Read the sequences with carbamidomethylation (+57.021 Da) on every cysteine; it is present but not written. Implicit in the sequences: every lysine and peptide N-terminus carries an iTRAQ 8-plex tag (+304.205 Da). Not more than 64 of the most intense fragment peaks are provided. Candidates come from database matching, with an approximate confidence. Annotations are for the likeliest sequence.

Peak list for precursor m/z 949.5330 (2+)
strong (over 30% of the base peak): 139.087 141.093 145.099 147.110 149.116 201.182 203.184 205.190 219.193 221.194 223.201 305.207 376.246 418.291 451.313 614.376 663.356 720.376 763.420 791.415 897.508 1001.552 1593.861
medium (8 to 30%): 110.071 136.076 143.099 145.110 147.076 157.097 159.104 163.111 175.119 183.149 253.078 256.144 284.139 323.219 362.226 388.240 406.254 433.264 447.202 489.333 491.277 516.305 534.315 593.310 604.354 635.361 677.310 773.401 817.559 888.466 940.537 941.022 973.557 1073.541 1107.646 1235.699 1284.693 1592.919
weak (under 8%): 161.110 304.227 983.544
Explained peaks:
- 451.313: y1+ +K
- 614.376: y2+ +Y
- 897.508: y4+ +PW
- 1107.646: y6+ +PL
- 1235.699: y8+ +GA
- 406.254: b1+ +T
- 534.315: b2+ +Q
- 663.356: b3+ +E
- 720.376: b4+ +G
- 791.415: b5+ +A
- 888.466: b6+ +P
- 1001.552: b7+ +L
- 1284.693: b9+ +PW
- 516.305: b2-H2O+
- 773.401: b5-H2O+
- 983.544: b7-H2O+
- 635.361: a3+
- 763.420: a5+
- 973.557: a7+
- 941.022: prec-NH3++
- 447.202: internal-PWY
- 136.076: immonium Y
Call: TQEGAPLPWYK
Certainty: very strong
Modified residues: only the fixed ones; Matched intensity: 37%; Bond coverage: 9 of 10; Protein: Sulfatase N-terminal domain-containing protein (C7M84_000179, A0A423TX87); Location: 468-478; Neutral mass: 1897.051 Da; Stretches of unproven order: P8-W9

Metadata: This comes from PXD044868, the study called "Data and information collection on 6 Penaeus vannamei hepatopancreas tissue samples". The biological source of the sample is Penaeus vannamei. Sample details: material: hepatopancreas; treatment: white spot syndrome virus infection; time: 12 h post infection. Proteolysis was carried out with trypsin. The mass spectrometer was Q Exactive HF.